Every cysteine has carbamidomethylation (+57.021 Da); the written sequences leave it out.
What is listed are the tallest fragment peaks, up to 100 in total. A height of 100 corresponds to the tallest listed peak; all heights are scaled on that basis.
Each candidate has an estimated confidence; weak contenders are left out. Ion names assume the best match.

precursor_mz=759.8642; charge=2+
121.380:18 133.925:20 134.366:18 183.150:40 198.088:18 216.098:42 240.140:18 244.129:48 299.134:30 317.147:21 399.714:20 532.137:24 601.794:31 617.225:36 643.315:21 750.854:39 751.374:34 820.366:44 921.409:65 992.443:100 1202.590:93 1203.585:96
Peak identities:
b2-H2O	198.088
b2	216.098
b3-H2O	299.134
b3	317.147
y10++	601.794
y11-H2O++	643.315
p-H2O++	750.854
y6	820.366
y7	921.409
y8	992.443
y10	1202.590
y10 isotope	1203.585
Call: QSTPIATVECQER [good, 90%]
Mods: only the fixed ones | Formula: C61H103N19O24S | Theoretical neutral mass: 1517.7144 Da | Error: -0.4 ppm | Backbone bonds with an ion: 5 of 12 | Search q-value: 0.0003 | Protein match: WD40 repeat protein poxJ (AO090005001624, Q2UPI8) | Residues: 156-168 | Precursor neutral mass: 1517.714 Da

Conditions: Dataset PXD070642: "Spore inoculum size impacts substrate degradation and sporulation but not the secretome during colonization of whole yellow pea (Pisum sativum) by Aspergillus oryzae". The study's record names Lathyrus oleraceus and Aspergillus oryzae RIB40. Conditions of this sample: material: aqueous extract of colonized pea; time: 7 days; medium: whole yellow pea (solid-state fermentation). The enzyme used for digestion was trypsin. MS used: Orbitrap Exploris 480.